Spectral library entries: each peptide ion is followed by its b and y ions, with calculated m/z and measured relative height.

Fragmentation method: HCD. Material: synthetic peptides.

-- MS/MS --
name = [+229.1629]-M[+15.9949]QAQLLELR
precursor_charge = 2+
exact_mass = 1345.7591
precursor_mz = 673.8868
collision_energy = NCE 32
# Peak m/z;relative abundance;ion
175.119;0.45;y(1)
288.203;1.00;y(2)
377.206;0.09;b(1)
417.246;0.05;y(3)
505.264;0.03;b(2)
530.330;0.06;y(4)
576.301;0.03;b(3)
643.414;0.06;y(5)
704.360;0.14;b(4)
771.472;0.08;y(6)
817.444;0.16;b(5)
842.509;0.16;y(7)
930.528;0.11;b(6)
970.568;0.26;y(8)
1059.571;0.29;b(7)
1172.655;0.06;b(8)

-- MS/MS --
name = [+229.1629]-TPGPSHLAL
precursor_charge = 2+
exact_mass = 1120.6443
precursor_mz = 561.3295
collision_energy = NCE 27
# Peak m/z;relative abundance;ion
203.139;0.01;y(2)
316.223;0.02;y(3)
331.218;0.07;b(1)
403.722;0.92;b(6)^2
453.282;0.03;y(4)
460.264;1.00;b(7)^2
485.292;0.02;b(3)
495.782;0.93;b(8)^2
669.377;0.13;b(5)
791.441;0.05;y(8)
806.436;0.09;b(6)

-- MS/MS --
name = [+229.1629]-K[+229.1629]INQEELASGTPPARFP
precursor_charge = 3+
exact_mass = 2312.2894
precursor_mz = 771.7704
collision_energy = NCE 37
# Peak m/z;relative abundance;ion
116.071;0.04;y(1)
263.139;0.03;y(2)
294.169;0.01;y(5)^2
294.218;0.06;b(1)^2
342.695;0.08;y(6)^2
350.760;0.05;b(2)^2
407.781;0.12;b(3)^2
419.240;0.02;y(3)
471.810;0.13;b(4)^2
490.277;0.02;y(4)
536.332;0.38;b(5)^2
587.330;0.16;y(5)
587.428;0.05;b(1)
600.853;1.00;b(6)^2
657.395;0.41;b(7)^2
684.383;0.45;y(6)
692.914;0.28;b(8)^2
700.512;0.03;b(2)
736.430;0.10;b(9)^2
764.940;0.09;b(10)^2
785.430;0.05;y(7)
814.555;0.04;b(3)
815.464;0.08;b(11)^2
842.452;0.14;y(8)
929.484;0.25;y(9)
942.614;0.02;b(4)
1000.521;0.22;y(10)
1071.656;0.03;b(5)
1113.605;0.08;y(11)
1200.699;0.04;b(6)
1242.648;0.05;y(12)
1313.783;0.01;b(7)
1371.690;0.02;y(13)
1613.792;0.01;y(15)

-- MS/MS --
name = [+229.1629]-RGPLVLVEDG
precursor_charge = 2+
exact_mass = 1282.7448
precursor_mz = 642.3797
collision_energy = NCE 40
# Peak m/z;relative abundance;ion
191.066;0.11;y(2)
320.109;0.04;y(3)
376.753;0.55;b(5)^2
386.271;0.07;b(1)
419.177;0.01;y(4)
433.295;1.00;b(6)^2
443.293;0.03;b(2)
482.829;0.44;b(7)^2
547.350;0.30;b(8)^2
604.864;0.40;b(9)^2
653.430;0.09;b(4)
752.498;0.29;b(5)
865.582;0.31;b(6)
964.651;0.07;b(7)
1093.693;0.03;b(8)

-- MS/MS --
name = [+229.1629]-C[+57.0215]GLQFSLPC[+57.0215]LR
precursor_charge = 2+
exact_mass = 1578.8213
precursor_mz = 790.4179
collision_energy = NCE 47
# Peak m/z;relative abundance;ion
175.119;1.00;y(1)
288.203;0.20;y(2)
390.201;0.59;b(1)
447.222;0.85;b(2)
448.234;0.13;y(3)
545.286;0.44;y(4)
560.306;0.81;b(3)
658.370;0.09;y(5)
688.365;0.92;b(4)
745.403;0.09;y(6)
835.433;0.28;b(5)
892.471;0.08;y(7)
922.465;0.24;b(6)
1020.530;0.04;y(8)
1035.549;0.03;b(7)
1190.635;0.06;y(10)

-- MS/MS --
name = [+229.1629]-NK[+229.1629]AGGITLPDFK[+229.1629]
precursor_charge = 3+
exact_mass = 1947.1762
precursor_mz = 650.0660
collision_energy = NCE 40
# Peak m/z;relative abundance;ion
344.213;0.11;b(1)
351.239;0.09;b(2)^2
368.216;0.13;y(4)^2
376.276;0.31;y(1)
386.758;0.08;b(3)^2
415.268;0.13;b(4)^2
443.779;0.67;b(5)^2
500.321;0.56;b(6)^2
523.344;1.00;y(2)
550.845;0.68;b(7)^2
607.387;0.12;b(8)^2
638.371;0.35;y(3)
701.471;0.08;b(2)
713.427;0.06;b(10)^2
735.424;0.91;y(4)
772.508;0.06;b(3)
802.992;0.01;y(11)^2
829.530;0.05;b(4)
848.508;0.10;y(5)
886.551;0.19;b(5)
949.556;0.08;y(6)
999.635;0.13;b(6)
1100.683;0.14;b(7)
1119.661;0.01;y(8)
1176.683;0.02;y(9)
1213.767;0.04;b(8)
1247.720;0.01;y(10)
1425.847;0.02;b(10)

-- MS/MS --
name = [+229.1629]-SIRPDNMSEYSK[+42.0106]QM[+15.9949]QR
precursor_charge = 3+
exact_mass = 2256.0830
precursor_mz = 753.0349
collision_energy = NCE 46
# Peak m/z;relative abundance;ion
175.119;0.67;y(1)
293.697;0.15;b(3)^2
303.178;0.26;y(2)
317.202;0.42;b(1)
342.224;0.03;b(4)^2
399.737;1.00;b(5)^2
430.286;0.33;b(2)
450.213;0.02;y(3)
456.759;0.14;b(6)^2
522.279;0.05;b(7)^2
565.795;0.12;b(8)^2
586.387;0.07;b(3)
630.316;0.34;b(9)^2
711.848;0.09;b(10)^2
755.364;0.10;b(11)^2
798.467;0.15;b(5)
840.417;0.02;b(12)^2
912.510;0.03;b(6)
1130.583;0.02;b(8)
1259.625;0.07;b(9)
1509.720;0.03;b(11)

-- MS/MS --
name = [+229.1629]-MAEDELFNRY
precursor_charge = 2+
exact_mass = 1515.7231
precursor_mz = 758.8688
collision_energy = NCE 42
# Peak m/z;relative abundance;ion
182.081;0.02;y(1)
338.182;0.06;y(2)
361.211;0.28;b(1)
432.248;0.16;b(2)
452.225;0.05;y(3)
561.290;0.16;b(3)
599.294;0.06;y(4)
676.317;0.88;b(4)
712.378;0.18;y(5)
805.360;1.00;b(5)
841.420;0.44;y(6)
918.444;0.34;b(6)
956.447;0.10;y(7)
1065.512;0.09;b(7)
1085.490;0.05;y(8)
1156.527;0.10;y(9)
1179.555;0.10;b(8)

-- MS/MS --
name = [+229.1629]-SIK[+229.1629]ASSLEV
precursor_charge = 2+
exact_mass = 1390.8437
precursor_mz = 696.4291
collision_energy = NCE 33
# Peak m/z;relative abundance;ion
247.129;0.01;y(2)
317.202;0.06;b(1)
429.794;0.08;b(4)^2
430.286;0.06;b(2)
473.310;0.13;b(5)^2
516.826;0.30;b(6)^2
573.368;0.38;b(7)^2
637.890;1.00;b(8)^2
787.544;0.01;b(3)
858.581;0.01;b(4)
945.613;0.01;b(5)
962.572;0.03;y(7)
1032.645;0.01;b(6)
1075.656;0.02;y(8)

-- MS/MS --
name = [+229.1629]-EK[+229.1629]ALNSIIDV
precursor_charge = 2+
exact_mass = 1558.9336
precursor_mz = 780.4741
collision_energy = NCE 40
# Peak m/z;relative abundance;ion
118.086;0.01;y(1)
233.113;0.06;y(2)
359.213;0.05;b(1)
507.821;0.79;b(5)^2
551.337;1.00;b(6)^2
607.879;0.16;b(7)^2
664.421;0.02;b(8)^2
716.471;0.04;b(2)
721.935;0.08;b(9)^2
787.508;0.05;b(3)
900.592;0.03;b(4)
1014.635;0.07;b(5)
1101.667;0.06;b(6)
1214.751;0.01;b(7)